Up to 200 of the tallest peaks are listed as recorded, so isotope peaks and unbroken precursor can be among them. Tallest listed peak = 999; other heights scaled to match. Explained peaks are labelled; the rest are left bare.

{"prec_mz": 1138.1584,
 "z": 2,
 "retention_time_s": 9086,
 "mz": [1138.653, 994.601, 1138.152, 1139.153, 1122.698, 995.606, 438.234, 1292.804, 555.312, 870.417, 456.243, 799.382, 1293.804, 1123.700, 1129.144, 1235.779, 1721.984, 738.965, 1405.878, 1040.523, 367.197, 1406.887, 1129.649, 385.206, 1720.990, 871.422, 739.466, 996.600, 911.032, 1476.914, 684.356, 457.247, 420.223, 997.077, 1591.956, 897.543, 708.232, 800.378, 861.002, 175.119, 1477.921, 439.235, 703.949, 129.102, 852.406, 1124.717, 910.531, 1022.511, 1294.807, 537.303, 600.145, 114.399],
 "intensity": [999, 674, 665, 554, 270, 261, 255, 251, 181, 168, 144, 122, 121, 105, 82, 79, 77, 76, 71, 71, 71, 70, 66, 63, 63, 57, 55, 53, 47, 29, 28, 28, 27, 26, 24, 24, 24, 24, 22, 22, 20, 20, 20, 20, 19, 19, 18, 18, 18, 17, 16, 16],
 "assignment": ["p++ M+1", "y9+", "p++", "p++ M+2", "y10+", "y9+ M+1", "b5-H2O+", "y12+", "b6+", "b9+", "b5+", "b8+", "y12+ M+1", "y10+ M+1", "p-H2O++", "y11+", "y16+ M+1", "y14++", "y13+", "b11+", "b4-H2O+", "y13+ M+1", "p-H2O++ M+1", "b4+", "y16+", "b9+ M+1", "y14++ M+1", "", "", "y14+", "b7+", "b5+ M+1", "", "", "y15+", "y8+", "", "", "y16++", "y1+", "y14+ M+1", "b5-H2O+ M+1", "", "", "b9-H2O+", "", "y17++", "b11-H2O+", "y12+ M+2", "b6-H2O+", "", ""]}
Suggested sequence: (ac)-AGITAVEDALGIKPPLNALLTR
Reliability: 90%
Theoretical neutral mass: 2274.2947 Da
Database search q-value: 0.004
Source protein: Quinone-reactive Ni/Fe-hydrogenase large chain (NAMH_0575, B9L8N3)
Observed mass: 2274.302 Da
Order taken from the database: A1-T4, P15-T21

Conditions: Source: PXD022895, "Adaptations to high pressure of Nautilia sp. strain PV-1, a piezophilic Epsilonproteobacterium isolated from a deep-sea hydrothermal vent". The sample under study is from Nautilia sp. PV-1. The sample: strain: PV-1; material: cells; genome: NZ_CP026530. Protein cleavage by trypsin. The mass spectrometer was Q Exactive HF.